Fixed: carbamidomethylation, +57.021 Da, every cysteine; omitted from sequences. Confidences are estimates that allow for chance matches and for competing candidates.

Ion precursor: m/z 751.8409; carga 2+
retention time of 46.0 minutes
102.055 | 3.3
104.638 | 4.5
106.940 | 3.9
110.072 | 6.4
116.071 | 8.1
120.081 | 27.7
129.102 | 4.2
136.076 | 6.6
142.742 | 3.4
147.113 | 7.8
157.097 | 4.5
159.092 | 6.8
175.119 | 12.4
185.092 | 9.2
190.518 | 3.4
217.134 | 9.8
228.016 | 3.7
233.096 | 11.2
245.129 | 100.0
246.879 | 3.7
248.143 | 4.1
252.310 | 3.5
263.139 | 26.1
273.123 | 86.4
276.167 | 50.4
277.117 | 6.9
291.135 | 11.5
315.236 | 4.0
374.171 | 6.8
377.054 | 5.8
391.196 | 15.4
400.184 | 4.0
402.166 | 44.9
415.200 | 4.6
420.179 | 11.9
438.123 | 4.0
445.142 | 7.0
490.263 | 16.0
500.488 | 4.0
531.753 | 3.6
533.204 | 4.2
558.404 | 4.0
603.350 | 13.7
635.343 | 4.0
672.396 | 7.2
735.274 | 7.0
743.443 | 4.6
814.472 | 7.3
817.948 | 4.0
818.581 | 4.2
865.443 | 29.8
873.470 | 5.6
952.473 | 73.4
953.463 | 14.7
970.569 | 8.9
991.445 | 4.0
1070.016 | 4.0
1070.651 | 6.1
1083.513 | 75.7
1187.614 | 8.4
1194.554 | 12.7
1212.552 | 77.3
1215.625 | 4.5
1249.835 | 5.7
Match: (ac)-TFEMSDFIVDTR - 0.99
Calculated monoisotopic mass: 1501.6759 Da
Bond coverage: 9 of 11
Protein: Filamin-B (FLNB, O75369)
Protein positions: 2017-2028
Protein's organism: Homo sapiens
Precursor neutral mass: 1501.667 Da
Residues whose order the peaks leave open: T1-F2, D6-F7
Assignments:
- 102.055: imm E
- 116.071: a1
- 120.081: imm F
- 175.119: y1
- 263.139: a2
- 273.123: b2-H2O
- 276.167: y2
- 277.117: FE internal
- 291.135: b2
- 374.171: y3-NH3
- 391.196: y3
- 402.166: b3-H2O
- 420.179: b3
- 490.263: y4
- 533.204: b4-H2O
- 603.350: y5
- 735.274: b6-H2O
- 865.443: y7
- 952.473: y8
- 1083.513: y9
- 1194.554: y10-H2O
- 1212.552: y10

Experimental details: This one is from Homo sapiens. The proteins were cleaved with trypsin. Note that fragmentation was by HCD.